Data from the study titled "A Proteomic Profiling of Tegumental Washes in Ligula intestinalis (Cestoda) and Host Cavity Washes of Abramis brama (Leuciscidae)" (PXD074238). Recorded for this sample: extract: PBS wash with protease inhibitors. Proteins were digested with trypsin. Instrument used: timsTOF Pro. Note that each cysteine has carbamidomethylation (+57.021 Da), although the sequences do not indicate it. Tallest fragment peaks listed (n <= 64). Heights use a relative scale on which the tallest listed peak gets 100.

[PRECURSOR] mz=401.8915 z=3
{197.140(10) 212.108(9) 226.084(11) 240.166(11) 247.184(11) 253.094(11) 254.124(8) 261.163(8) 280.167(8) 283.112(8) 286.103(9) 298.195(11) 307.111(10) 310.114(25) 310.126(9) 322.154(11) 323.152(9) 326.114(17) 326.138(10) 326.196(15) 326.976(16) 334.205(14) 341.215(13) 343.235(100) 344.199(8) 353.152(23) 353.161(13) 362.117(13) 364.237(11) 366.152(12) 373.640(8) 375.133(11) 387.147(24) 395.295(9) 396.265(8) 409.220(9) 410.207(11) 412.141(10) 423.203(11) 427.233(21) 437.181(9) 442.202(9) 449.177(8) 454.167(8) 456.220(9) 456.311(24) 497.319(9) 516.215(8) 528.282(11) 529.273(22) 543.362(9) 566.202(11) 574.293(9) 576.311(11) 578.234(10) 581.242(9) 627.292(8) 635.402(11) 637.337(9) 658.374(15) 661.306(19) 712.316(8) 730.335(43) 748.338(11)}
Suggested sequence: KQSTTDSIPVK
Reliability: 0.95
Modified residues: none; Chemical formula: C51H90N14O19; Calculated monoisotopic mass: 1202.6507 Da; Precursor mass error: +1.7 ppm; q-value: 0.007; Order not fixed by the main ion series: K1-T5, P9-V10
Interpreted peaks:
343.235: y3
456.311: y4
658.374: y6
661.306: b6
748.338: b7
529.273: b10^2
427.233: b4-H2O
528.282: b5-H2O
322.154: b6-H2O^2
730.335: b7-H2O
366.152: b7-NH3^2